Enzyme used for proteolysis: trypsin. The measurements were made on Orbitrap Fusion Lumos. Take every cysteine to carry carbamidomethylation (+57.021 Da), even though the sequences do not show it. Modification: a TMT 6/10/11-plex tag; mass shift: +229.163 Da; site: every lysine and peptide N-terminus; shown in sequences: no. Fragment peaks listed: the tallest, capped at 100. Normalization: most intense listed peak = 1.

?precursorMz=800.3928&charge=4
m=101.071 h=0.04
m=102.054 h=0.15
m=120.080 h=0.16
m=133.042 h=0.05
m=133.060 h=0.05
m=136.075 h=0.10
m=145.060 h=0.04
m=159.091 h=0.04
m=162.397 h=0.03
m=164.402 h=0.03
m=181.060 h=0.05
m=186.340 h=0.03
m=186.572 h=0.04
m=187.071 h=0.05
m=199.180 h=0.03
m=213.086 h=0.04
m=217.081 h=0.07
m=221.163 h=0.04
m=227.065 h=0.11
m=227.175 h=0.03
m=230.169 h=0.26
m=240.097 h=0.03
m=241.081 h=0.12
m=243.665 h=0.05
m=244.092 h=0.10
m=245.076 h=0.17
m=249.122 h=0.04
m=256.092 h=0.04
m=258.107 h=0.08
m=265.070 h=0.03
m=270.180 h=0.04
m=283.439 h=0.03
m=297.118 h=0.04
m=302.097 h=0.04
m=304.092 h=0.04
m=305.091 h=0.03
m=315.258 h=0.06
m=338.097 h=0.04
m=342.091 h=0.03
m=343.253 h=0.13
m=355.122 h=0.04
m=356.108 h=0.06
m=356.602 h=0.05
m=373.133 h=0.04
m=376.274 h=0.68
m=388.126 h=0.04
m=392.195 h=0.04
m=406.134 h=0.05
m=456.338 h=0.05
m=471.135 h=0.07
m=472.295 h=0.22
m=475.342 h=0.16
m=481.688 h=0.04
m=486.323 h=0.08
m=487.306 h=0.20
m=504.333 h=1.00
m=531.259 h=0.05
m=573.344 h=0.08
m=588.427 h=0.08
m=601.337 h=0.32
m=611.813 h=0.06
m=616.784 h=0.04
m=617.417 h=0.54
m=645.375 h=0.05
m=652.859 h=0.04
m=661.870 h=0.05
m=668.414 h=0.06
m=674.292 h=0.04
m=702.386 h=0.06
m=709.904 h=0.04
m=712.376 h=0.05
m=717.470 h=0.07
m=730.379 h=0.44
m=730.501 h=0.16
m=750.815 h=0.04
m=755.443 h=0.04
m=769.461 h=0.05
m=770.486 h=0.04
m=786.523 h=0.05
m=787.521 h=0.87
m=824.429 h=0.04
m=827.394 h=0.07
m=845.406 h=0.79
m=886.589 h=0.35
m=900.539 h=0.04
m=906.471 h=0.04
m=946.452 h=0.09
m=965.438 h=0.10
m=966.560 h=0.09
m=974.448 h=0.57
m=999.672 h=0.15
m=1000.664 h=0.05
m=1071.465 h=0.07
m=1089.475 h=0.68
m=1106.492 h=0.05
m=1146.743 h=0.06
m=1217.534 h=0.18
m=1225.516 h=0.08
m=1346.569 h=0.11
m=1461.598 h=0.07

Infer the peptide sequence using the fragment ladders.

With a charge of 4+, the precursor at m/z 800.3928 amounts to 3197.542 Da as a neutral molecule.

y ions: C-terminus first, starting mass water plus a proton (19.018):
y1 376.274: +357.256 = K(+229.16)
y2 504.333: +128.059 = Q
y3 617.417: +113.084 = L/I
y4 730.501: +113.084 = L/I
y5 787.521: +57.020 = G
y6 886.589: +99.068 = V
y7 999.672: +113.083 = L/I
y8 1146.743: +147.071 = F
Remainder from the last y ion to MH+: 2051.81 = unidentified residues

The b-ion series, read from the N-terminus, with a start of 1.007 (one proton):
b1 343.253: +342.246 = L/I with the terminal +229.16
b2 472.295: +129.042 = E
b3 601.337: +129.042 = E
b4 730.379: +129.042 = E
b5 845.406: +115.027 = D
b6 974.448: +129.042 = E
b7 1089.475: +115.027 = D
b8 1217.534: +128.059 = Q
b9 1346.569: +129.035 = E
b10 1461.598: +115.029 = D

From b 1461.598, y 1146.743 and the neutral mass: 591.22 = unidentified residues

These steps get as far as LEEEDEDQED<591.22>FLVGLLQK, leaving the gaps open. Mass does not tell L from I, so L stands for either.

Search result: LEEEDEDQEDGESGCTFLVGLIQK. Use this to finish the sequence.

591.22 = GESGC(cam)T (calculated 591.196)
Calculated mass 3197.533 Da; observed 3197.542 Da.

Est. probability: 0.99
Annotation: 376.274 y1, 504.333 y2, 617.417 y3, 730.501 y4, 787.521 y5, 886.589 y6, 999.672 y7, 1146.743 y8, 343.253 b1, 472.295 b2, 601.337 b3, 730.379 b4, 845.406 b5, 974.448 b6, 1089.475 b7, 1217.534 b8, 1346.569 b9, 1461.598 b10, 486.323 y2-H2O, 487.306 y2-NH3, 712.376 b4-H2O, 827.394 b5-H2O, 1071.465 b7-H2O, 315.258 a1, 573.344 a3, 702.386 a4, 946.452 a6, 145.060 SG internal, 187.071 GE internal, 199.180 LI-CO internal, 217.081 ES internal, 227.065 ED-H2O internal, 227.175 LI internal, 240.097 QE-H2O internal, 244.092 DQ internal, 245.076 ED internal, 249.122 TF internal, 258.107 QE internal, 270.180 LVG internal, 302.097 EDG internal, 305.091 SGC internal, 355.122 EDQ-H2O internal, 373.133 EDQ internal, 101.071 imm. Q, 102.054 imm. E, 120.080 imm. F, 133.042 imm. C(cam), 230.169 tag ion